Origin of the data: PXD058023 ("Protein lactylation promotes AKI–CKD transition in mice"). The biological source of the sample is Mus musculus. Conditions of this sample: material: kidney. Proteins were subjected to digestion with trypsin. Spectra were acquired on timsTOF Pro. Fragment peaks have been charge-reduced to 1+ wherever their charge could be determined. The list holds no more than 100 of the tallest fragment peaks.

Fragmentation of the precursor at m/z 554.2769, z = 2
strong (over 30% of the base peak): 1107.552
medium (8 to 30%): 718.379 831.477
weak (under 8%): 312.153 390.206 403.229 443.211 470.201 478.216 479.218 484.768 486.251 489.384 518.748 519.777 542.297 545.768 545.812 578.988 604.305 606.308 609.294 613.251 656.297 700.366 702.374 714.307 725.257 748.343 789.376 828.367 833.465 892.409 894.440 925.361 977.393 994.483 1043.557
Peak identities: {"y(3) +QSR": 390.206, "y(5) +K[+86.0368]N": 718.379, "y(6) +L": 831.477, "b(4)": 604.305, "y(4)-H2O": 486.251, "y(5)-H2O": 700.366, "p-NH3²⁺": 545.768, "p": 1107.552}
Candidate: M[+15.9949]ELK[+86.0368]NQSR
Conf.: 90%
Also possible: nothing close
Mods: oxidation on M1 and hydroxyisobutyrylation on K4 | Chemical formula: C44H78N14O17S | Mass error: +0.2 ppm | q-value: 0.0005 | Neutral mass: 1106.539 Da | Residues whose order the peaks leave open: M1-E2, Q6-R8